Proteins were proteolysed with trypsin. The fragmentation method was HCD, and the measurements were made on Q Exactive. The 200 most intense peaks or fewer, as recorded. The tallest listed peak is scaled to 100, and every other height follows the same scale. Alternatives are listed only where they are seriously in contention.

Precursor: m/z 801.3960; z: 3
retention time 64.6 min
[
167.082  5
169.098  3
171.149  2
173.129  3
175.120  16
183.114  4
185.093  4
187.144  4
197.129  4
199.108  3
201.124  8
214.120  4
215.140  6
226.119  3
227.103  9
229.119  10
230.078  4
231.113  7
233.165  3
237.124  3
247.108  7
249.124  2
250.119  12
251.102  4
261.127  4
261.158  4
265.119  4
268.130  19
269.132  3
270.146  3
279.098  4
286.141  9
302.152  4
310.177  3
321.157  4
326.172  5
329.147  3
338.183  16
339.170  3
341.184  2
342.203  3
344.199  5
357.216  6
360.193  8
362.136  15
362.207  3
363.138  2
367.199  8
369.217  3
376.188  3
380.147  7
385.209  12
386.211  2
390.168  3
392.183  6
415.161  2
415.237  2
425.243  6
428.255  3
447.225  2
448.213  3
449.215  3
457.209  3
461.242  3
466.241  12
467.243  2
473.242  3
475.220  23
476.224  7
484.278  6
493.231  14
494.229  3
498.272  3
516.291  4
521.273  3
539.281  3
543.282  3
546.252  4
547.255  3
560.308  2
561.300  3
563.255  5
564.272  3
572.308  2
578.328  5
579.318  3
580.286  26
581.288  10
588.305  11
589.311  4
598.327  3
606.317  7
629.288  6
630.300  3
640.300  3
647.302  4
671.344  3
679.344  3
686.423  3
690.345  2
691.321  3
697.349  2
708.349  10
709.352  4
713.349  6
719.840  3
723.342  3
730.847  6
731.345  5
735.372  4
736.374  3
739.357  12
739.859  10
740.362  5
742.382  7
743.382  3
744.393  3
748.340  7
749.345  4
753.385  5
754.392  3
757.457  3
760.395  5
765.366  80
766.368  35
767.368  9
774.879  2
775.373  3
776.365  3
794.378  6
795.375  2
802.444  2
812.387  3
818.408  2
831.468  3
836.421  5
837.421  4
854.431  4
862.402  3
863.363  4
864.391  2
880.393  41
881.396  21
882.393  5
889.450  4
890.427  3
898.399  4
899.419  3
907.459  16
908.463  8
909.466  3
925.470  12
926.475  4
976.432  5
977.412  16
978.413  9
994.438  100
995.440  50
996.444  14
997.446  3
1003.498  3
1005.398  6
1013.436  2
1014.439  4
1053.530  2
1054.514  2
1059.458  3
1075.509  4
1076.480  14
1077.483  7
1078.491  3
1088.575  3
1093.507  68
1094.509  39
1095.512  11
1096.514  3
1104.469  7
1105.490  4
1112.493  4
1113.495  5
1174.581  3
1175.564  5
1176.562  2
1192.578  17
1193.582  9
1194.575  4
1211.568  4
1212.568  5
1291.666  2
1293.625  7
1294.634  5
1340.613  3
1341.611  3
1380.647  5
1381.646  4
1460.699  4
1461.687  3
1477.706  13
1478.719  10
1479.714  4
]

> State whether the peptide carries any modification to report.
No, none.

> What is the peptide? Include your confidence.
LDYTLFTAPSTVVNDGQNQYR 99%

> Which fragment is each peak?
167.08: internal-PS-H2O, 169.10: internal-AP, 175.12: y1, 185.09: internal-PS, 187.14: internal-TL-CO, 197.13: internal-TL-H2O, 201.12: a2, 214.12: internal-VN, 215.14: internal-TL, 229.12: b2, 230.08: internal-ND, 231.11: internal-FT-H2O, 233.17: internal-LF-CO, 237.12: internal-YT-CO, 247.11: internal-YT-H2O, 249.12: internal-FT, 251.10: internal-DY-CO, 261.16: internal-LF, 265.12: internal-YT, 268.13: internal-PST-H2O, 269.13: internal-PST-H2O isotope, 270.15: internal-TAP, 279.10: internal-DY, 286.14: internal-PST, 321.16: y2-NH3, 329.15: internal-VND, 338.18: y2, 344.20: internal-TLF-H2O, 362.14: internal-DYT-H2O, 362.21: internal-TLF, 363.14: internal-DYT-H2O isotope, 380.15: internal-DYT, 385.21: internal-PSTV, 386.21: internal-PSTV isotope, 392.18: b3, 415.16: internal-NDGQ, 449.22: y3-NH3, 466.24: y3, 467.24: y3 isotope, 475.22: b4-H2O, 476.22: b4-H2O isotope, 484.28: internal-PSTVV, 493.23: b4, 563.26: y4-NH3, 580.29: y4, 581.29: y4 isotope, 588.31: b5-H2O, 589.31: b5-H2O isotope, 606.32: b5, 691.32: y5-NH3, 708.35: y5, 709.35: y5 isotope, 730.85: y13-NH3++, 731.35: y13-NH3++ isotope, 735.37: b6-H2O, 736.37: b6-H2O isotope, 739.36: y13++, 739.86: y13++ isotope, 740.36: y13++ 2nd isotope, 748.34: y6-NH3, 749.35: y6-NH3 isotope, 753.39: b6, 754.39: b6 isotope, 765.37: y6, 766.37: y6 isotope, 767.37: y6 2nd isotope, 774.88: y14++, 836.42: b7-H2O, 837.42: b7-H2O isotope, 854.43: b7, 863.36: y7-NH3, 880.39: y7, 881.40: y7 isotope, 882.39: y7 2nd isotope, 890.43: y16-NH3++, 907.46: b8-H2O, 908.46: b8-H2O isotope, 909.47: b8-H2O 2nd isotope, 925.47: b8, 926.48: b8 isotope, 976.43: y8-H2O, 977.41: y8-NH3, 978.41: y8-NH3 isotope, 994.44: y8, 995.44: y8 isotope, 996.44: y8 2nd isotope, 997.45: y8 3rd isotope, 1076.48: y9-NH3, 1077.48: y9-NH3 isotope, 1078.49: y9-NH3 2nd isotope, 1093.51: y9, 1094.51: y9 isotope, 1095.51: y9 2nd isotope, 1096.51: y9 3rd isotope, 1192.58: y10, 1193.58: y10 isotope, 1194.58: y10 2nd isotope, 1291.67: b12-H2O, 1293.63: y11, 1294.63: y11 isotope, 1380.65: y12, 1381.65: y12 isotope, 1477.71: y13, 1478.72: y13 isotope, 1479.71: y13 2nd isotope